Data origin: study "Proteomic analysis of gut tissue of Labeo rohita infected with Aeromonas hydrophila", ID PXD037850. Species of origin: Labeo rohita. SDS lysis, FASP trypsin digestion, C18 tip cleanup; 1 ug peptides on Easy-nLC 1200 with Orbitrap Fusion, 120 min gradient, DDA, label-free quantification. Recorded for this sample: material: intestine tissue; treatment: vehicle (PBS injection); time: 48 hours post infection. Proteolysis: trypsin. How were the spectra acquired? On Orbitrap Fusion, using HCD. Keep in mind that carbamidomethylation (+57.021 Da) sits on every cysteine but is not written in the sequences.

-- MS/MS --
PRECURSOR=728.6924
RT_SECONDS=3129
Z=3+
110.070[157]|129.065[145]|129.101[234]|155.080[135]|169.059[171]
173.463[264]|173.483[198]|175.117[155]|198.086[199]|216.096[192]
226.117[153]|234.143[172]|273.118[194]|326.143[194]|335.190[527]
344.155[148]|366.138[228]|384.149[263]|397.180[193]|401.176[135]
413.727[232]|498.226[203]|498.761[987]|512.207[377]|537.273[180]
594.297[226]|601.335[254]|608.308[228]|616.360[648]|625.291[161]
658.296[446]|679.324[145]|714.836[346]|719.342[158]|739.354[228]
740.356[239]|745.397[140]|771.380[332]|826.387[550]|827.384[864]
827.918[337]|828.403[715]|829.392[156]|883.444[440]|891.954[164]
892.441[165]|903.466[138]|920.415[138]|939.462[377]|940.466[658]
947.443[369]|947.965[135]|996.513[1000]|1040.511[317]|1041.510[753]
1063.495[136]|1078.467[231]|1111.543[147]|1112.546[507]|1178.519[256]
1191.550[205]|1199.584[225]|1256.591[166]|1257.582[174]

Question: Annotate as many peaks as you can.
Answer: 234.143 = y2 +SK; 335.190 = y3 +T; 616.360 = y6 +PAI; 745.397 = y7 +E; 903.466 = y9 +SA; 1063.495 = y10 +C; 1178.519 = y11 +D; 658.296 = y12++ +H; 714.836 = y13++ +L; 771.380 = y14++ +L; 827.918 = y15++ +L; 891.954 = y16++ +Q; 129.101 = y1-H2O; 883.444 = y16-NH3++; 169.059 = b2-H2O; 384.149 = b4-H2O; 512.207 = b5-H2O; 625.291 = b6-H2O; 739.354 = b7-NH3; 273.118 = internal-GSQ; 401.176 = internal-GSQQ; 110.070 = immonium H

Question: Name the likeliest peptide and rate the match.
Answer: EGSQQLLLHDCSAEPAITSK (confidence 0.99)
Apparently also in the isolation window: AGAGSATLSMAYAGAR (2+), giving 129.065 = b2; 175.117 = y1; 344.155 = b5; 537.273 = y5; 608.308 = y6; 939.462 = y9; 1040.511 = y10; 1111.543 = y11